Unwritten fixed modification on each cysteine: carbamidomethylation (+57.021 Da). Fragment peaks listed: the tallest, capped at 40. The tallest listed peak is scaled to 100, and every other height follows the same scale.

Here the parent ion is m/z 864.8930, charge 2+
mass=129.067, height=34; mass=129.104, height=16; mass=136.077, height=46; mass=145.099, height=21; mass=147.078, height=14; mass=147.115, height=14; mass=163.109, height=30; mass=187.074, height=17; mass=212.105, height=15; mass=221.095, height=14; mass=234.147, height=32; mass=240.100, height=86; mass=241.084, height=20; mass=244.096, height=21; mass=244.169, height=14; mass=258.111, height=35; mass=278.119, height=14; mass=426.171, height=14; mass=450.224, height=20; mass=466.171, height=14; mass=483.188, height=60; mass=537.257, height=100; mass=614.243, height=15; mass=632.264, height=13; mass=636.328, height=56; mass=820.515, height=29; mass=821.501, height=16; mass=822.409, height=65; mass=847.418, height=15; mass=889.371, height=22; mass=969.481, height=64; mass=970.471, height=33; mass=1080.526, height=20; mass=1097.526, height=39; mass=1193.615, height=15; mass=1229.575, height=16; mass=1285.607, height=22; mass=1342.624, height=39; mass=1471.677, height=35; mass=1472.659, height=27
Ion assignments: y1+ +K 147.115 | y2+ +S 234.147 | y4+ +SE 450.224 | y5+ +S 537.257 | y6+ +V 636.328 | y7+ +W 822.409 | y8+ +F 969.481 | y11+ +GMQ 1285.607 | y12+ +G 1342.624 | y13+ +E 1471.677 | b2+ +EQ 258.111 | y1-H2O+ 129.104 | b2-H2O+ 240.100 | b2-NH3+ 241.084 | b4-H2O+ 426.171 | b5-H2O+ 483.188 | EG internal 187.074 | EGG internal 244.096
First choice: EQEGGMQFWVSSESK (prob. 99%)
Calculated mass: 1727.7461 Da
Share of listed intensity explained: 60%
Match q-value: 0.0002
Termini: one end was not made by the enzyme
Residues the ladder does not order: E1-Q2, G5-Q7, S12-E13

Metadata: The specimen is from Homo sapiens. The sample: strain: HK-2; material: cells. Proteolysis: trypsin. Fragmentation by HCD; spectra measured on Q Exactive.